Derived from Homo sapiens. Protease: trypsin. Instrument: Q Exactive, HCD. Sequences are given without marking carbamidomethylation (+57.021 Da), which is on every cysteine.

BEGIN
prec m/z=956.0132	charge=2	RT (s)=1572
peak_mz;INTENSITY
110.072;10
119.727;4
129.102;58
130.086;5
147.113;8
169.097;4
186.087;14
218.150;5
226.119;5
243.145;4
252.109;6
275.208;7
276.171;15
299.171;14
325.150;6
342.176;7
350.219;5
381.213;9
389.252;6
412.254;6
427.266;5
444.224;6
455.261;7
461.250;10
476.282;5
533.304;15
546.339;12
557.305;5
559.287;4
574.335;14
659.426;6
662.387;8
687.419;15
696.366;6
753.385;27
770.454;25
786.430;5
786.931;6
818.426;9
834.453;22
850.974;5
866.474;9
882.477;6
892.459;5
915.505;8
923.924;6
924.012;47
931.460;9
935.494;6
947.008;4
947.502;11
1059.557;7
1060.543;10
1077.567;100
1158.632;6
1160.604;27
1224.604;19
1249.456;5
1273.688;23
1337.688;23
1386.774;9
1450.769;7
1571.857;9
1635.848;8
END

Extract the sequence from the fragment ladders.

Precursor: m/z 956.0132; charge: 2+; neutral mass: 1910.012 Da.

The y ladder begins at 19.018 (water plus a proton) and is read from the C-terminus:
y1 147.113: +128.095 = K
y2 275.208: +128.095 = K
y3 389.252: +114.044 = N
y4 476.282: +87.030 = S
y5 533.304: +57.022 = G
y6 696.366: +163.062 = Y
y7 753.385: +57.019 = G
y8 866.474: +113.089 = L/I
y10 1077.567: +211.093 = possibly N + P
y11 1224.604: +147.037 = M(+15.99)
y12 1337.688: +113.084 = L/I
y13 1450.769: +113.081 = L/I
y15 1635.848: +185.079 = possibly A + N, or G + Q
Beyond the last y ion, up to the whole peptide (MH+): 275.17 = possibly F + K

b ladder from the N-terminus, baseline proton = 1.007:
b2 276.171: +275.164 = possibly F + K
b4 461.250: +185.079 = possibly A + N, or G + Q
b5 574.335: +113.085 = L/I
b6 687.419: +113.084 = L/I
b7 834.453: +147.034 = M(+15.99)
b? 1158.632: +324.179 = a gap that this step does not resolve

From these steps alone: [275.164 Da][185.079 Da]LLM[+15.9949][211.093 Da]LGYGSNKK. I and L are not distinguished.

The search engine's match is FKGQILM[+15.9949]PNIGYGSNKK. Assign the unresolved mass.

FK accounts for the 275.164 gap (calc. 275.163).
GQ accounts for the 185.079 gap (calc. 185.080).
PN accounts for the 211.093 gap (calc. 211.096).
Its calculated mass is 1910.008 Da, and the precursor gives 1910.012.

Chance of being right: 0.99
Fragment annotation:
- y1-H2O+, 129.102
- y1-NH3+, 130.086
- y1+, 147.113
- int GQ, 186.087
- int NK, 243.145
- y2+, 275.208
- b2+, 276.171
- int GQI, 299.171
- y3+, 389.252
- int GQIL, 412.254
- int KGQI, 427.266
- b4-NH3+, 444.224
- b4+, 461.250
- y4+, 476.282
- y5+, 533.304
- a5+, 546.339
- b5-NH3+, 557.305
- b5+, 574.335
- a6+, 659.426
- b6+, 687.419
- y6+, 696.366
- y7+, 753.385
- b7-CH4SO+, 770.454
- y15-CH4SO++, 786.430
- y15-CH4SO++ isotope, 786.931
- y15++, 818.426
- b7+, 834.453
- y8+, 866.474
- y16++, 882.477
- parent-CH4SO++, 924.012
- parent-H2O++, 947.008
- parent-NH3++, 947.502
- y10-H2O+, 1059.557
- y10-NH3+, 1060.543
- y10+, 1077.567
- b10+, 1158.632
- y11-CH4SO+, 1160.604
- y11+, 1224.604
- y12-CH4SO+, 1273.688
- y12+, 1337.688
- y13-CH4SO+, 1386.774
- y13+, 1450.769
- y15-CH4SO+, 1571.857
- y15+, 1635.848